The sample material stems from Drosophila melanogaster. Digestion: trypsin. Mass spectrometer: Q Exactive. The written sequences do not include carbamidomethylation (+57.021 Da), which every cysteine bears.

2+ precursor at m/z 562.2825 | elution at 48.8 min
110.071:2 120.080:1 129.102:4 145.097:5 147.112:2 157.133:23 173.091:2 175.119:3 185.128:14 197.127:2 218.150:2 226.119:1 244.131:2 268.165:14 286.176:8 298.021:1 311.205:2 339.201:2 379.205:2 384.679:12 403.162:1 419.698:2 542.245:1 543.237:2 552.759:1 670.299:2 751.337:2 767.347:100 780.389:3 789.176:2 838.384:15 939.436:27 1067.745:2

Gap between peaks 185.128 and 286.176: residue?
Difference 101.048, in line with threonine (T) (residue mass 101.048).

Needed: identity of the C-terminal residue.
Arginine (R).

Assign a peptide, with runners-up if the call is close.
AITAPQM(+31.99)FGR
Confidence in the match: 0.90
Alternative assignments: none in contention

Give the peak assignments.
y6 767.35 | y8 939.44 | a2 157.13 | y7 838.38 | b3-H2O 268.17 | b2 185.13 | b3 286.18 | int(TA-CO) 145.10 | y1 175.12 | y5 670.30 | b4-H2O 339.20 | int(TA) 173.09 | y3 379.21 | y7++ 419.70 | y4 542.25 | int(PQ) 226.12 | imm(F) 120.08

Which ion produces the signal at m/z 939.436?
The peak at m/z 939.436 belongs to y8, i.e. the last 8 residues (TAPQMFGR), charge 1+.

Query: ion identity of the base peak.
You are looking at y6 at m/z 767.347, which corresponds to the last 6 residues (PQMFGR), charge 1+.

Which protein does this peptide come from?
Male fertility factor kl3 (kl-3, A8Y5B7), residues 2267 to 2276.

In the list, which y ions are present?
y1, y3, y4, y5, y6, y7 and y8.